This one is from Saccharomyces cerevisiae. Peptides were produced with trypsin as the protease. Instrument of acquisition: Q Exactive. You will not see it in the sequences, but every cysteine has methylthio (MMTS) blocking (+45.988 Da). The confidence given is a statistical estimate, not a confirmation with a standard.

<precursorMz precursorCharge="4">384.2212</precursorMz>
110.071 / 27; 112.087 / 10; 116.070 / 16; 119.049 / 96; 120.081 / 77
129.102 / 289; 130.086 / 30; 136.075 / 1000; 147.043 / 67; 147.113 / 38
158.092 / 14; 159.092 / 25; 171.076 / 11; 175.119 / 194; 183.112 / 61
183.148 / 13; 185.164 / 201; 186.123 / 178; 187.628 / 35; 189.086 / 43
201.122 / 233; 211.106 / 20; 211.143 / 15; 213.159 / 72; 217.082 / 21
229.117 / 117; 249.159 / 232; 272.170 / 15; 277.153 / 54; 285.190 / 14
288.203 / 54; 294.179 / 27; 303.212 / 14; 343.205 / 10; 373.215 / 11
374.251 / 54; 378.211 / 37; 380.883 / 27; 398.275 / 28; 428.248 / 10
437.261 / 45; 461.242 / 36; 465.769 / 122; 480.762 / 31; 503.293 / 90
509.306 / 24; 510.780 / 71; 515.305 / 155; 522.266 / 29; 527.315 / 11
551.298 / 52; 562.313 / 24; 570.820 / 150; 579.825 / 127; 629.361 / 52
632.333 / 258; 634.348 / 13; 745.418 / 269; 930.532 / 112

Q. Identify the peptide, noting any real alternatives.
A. YLVEVGKIEEAKR
Conf.: almost certain, 99%
Next best: -

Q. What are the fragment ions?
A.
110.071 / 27 unknown; 112.087 / 10 imm. R-NH3; 116.070 / 16 unknown; 119.049 / 96 unknown; 120.081 / 77 unknown
129.102 / 289 unknown; 130.086 / 30 unknown; 136.075 / 1000 imm. Y; 147.043 / 67 unknown; 147.113 / 38 unknown
158.092 / 14 y1-NH3; 159.092 / 25 unknown; 171.076 / 11 unknown; 175.119 / 194 y1; 183.112 / 61 unknown
183.148 / 13 unknown; 185.164 / 201 internal-LV-CO; 186.123 / 178 internal-GK; 187.628 / 35 y3 2+; 189.086 / 43 unknown
201.122 / 233 internal-VE-CO; 211.106 / 20 internal-VE-H2O; 211.143 / 15 unknown; 213.159 / 72 internal-LV; 217.082 / 21 unknown
229.117 / 117 internal-VE; 249.159 / 232 a2; 272.170 / 15 unknown; 277.153 / 54 b2; 285.190 / 14 internal-VGK
288.203 / 54 unknown; 294.179 / 27 unknown; 303.212 / 14 y2; 343.205 / 10 unknown; 373.215 / 11 y6 2+
374.251 / 54 y3; 378.211 / 37 unknown; 380.883 / 27 unknown; 398.275 / 28 internal-VGKI; 428.248 / 10 internal-GKIE
437.261 / 45 y7 2+; 461.242 / 36 unknown; 465.769 / 122 y8 2+; 480.762 / 31 unknown; 503.293 / 90 y4
509.306 / 24 unknown; 510.780 / 71 unknown; 515.305 / 155 y9 2+; 522.266 / 29 unknown; 527.315 / 11 unknown
551.298 / 52 unknown; 562.313 / 24 unknown; 570.820 / 150 y10-H2O 2+; 579.825 / 127 y10 2+; 629.361 / 52 y11 2+
632.333 / 258 y5; 634.348 / 13 unknown; 745.418 / 269 y6; 930.532 / 112 y8

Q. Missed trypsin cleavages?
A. Yes: after K7 and K12 (2 in all).

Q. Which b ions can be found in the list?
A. b2.

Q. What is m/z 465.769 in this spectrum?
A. m/z: 465.769 | Ion: y8 2+ | Description: the last 8 residues (GKIEEAKR), charge 2+